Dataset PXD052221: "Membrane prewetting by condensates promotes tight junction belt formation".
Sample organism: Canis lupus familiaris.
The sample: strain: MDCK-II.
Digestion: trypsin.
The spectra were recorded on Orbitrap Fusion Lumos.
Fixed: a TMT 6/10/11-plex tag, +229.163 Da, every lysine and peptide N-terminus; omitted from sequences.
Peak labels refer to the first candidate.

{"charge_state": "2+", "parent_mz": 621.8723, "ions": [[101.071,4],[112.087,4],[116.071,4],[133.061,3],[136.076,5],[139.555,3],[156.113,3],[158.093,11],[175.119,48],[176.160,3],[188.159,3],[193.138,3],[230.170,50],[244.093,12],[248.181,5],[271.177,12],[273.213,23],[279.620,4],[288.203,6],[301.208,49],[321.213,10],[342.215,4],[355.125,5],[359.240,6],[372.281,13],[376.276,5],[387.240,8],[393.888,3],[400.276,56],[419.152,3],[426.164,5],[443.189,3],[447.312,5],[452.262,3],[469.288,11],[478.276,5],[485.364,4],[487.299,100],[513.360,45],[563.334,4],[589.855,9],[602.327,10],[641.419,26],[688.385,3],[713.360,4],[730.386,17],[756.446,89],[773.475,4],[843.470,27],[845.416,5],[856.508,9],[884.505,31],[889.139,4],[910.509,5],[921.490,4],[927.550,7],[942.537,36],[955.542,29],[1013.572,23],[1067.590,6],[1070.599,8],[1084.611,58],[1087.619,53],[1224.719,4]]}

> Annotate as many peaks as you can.
y1 +R	175.12
y2 +L	288.20
y3 +A	359.24
y4 +Q	487.30
y5 +D	602.33
y6 +Q	730.39
y7 +I	843.47
y8 +V	942.54
b1 +A	301.21
b2 +V	400.28
b3 +I	513.36
b4 +Q	641.42
b5 +D	756.45
b6 +Q	884.51
b7 +A	955.54
y1-NH3	158.09
y2-NH3	271.18
y3-NH3	342.22
y4-H2O	469.29
y6-NH3	713.36
a1	273.21
a2	372.28
a3	485.36
a6	856.51
a7	927.55
int QD	244.09
int QDQA	443.19
Imm-Q	101.07
Imm-R-NH3	112.09
tag ion	230.17

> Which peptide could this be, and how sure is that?
AVIQDQALR (confidence 99%)